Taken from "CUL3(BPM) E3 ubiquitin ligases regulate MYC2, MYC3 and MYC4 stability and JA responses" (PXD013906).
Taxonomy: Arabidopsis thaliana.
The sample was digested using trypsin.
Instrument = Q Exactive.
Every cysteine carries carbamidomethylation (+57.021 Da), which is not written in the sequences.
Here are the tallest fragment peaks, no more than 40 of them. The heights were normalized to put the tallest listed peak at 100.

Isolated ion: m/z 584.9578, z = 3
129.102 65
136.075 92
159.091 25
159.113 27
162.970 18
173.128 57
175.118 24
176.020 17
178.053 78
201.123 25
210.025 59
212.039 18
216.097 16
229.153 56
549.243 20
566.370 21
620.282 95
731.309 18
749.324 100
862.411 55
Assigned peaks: 175.118 -> y1 +R | 549.243 -> y4 +ENM | 620.282 -> y5 +A | 749.324 -> y6 +E | 862.411 -> y7 +I | 201.123 -> b2 +SL | 731.309 -> y6-H2O | 173.128 -> a2 | 216.097 -> int SQ | 136.075 -> imm. Y
Candidates:
1) SLSQIQAYIEAENMR [0.90]
Calculated mass: 1751.8512 Da
Explained intensity: 56%
Cleavages seen: 6 of 14
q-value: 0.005
Measured neutral mass: 1751.852 Da
Residues whose order the peaks leave open: S1-L2, S3-Y8, E12-M14